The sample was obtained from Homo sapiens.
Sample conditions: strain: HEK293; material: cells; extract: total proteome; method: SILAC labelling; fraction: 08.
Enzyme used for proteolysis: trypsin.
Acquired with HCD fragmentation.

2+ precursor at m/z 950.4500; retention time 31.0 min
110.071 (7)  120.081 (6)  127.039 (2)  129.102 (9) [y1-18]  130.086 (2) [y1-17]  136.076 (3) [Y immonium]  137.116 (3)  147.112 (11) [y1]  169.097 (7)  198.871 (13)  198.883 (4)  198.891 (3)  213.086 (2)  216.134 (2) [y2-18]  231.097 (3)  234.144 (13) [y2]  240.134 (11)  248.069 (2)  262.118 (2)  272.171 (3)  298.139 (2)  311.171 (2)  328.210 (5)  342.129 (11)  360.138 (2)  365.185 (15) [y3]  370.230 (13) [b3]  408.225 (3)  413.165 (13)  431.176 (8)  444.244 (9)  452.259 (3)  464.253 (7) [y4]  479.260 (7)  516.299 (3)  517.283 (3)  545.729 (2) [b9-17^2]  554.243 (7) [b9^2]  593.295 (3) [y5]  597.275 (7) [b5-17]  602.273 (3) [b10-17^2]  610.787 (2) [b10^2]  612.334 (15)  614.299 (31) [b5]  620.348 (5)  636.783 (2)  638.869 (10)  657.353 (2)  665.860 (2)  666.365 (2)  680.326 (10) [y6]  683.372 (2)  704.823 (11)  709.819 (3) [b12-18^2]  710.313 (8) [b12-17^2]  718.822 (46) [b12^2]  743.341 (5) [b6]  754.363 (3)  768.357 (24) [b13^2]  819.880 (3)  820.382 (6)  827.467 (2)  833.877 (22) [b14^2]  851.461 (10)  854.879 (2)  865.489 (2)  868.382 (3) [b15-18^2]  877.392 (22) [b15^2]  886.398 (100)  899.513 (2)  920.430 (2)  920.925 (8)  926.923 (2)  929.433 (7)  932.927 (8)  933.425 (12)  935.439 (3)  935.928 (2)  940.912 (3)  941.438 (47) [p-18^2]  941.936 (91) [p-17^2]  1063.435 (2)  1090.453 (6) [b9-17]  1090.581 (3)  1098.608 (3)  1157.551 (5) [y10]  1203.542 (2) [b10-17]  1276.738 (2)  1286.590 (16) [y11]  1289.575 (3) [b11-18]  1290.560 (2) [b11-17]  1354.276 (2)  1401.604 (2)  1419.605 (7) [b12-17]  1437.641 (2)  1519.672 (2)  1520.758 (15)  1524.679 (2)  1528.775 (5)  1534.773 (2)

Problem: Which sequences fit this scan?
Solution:
#1 RGREDESYNISEVMSK 0.99

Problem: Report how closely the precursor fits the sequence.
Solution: Referenced to the computed m/z of 950.4469, the error is +3.3 ppm.

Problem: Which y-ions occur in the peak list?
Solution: y1, y2, y3, y4, y5, y6, y10 and y11.